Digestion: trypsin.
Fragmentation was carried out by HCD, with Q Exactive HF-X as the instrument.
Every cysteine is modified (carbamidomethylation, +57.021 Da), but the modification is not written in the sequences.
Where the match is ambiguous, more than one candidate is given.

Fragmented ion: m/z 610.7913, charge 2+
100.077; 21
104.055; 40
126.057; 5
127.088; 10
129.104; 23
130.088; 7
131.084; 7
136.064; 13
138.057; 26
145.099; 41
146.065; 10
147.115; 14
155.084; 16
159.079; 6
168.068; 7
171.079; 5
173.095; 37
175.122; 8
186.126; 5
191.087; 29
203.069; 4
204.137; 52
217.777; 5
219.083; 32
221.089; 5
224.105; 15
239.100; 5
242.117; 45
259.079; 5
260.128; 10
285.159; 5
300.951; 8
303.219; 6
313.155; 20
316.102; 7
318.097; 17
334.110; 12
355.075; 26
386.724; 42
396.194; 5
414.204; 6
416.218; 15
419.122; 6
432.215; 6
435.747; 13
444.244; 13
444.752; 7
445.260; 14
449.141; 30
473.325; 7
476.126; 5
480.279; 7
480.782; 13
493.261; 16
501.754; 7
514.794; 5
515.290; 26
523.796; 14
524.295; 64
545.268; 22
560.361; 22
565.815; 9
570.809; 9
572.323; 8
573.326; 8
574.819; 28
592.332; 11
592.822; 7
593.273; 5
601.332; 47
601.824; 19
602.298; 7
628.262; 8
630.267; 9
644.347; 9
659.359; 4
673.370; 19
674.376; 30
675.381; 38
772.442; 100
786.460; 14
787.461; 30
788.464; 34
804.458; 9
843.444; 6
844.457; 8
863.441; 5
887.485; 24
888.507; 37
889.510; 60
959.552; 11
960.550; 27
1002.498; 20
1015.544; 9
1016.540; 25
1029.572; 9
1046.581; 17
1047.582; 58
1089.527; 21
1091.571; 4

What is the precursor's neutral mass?
1219.568 Da, calculated as (m/z − 1.00728) × 2.

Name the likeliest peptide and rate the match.
MSDDPDSAVRK
Certainty: 0.99

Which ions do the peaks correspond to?
104.06	immonium M
129.10	y1-18
130.09	y1-17
147.12	y1
191.09	a2
219.08	b2
303.22	y2
316.10	b3-18
318.10	internal SDD
334.11	b3
386.72	y7^2
444.24	y8^2
449.14	b4
473.33	y4
501.75	y9^2
545.27	y10^2
560.36	y5
675.38	y6
772.44	y7
1002.50	y9
1089.53	y10
Probably mixed in: ATSATLTRPDGK (2+, m/z 609.34): b2 173.10, y2 204.14, b3 260.13, y4 416.22, b5 432.22, y5 572.32, y6 673.37, y7 786.46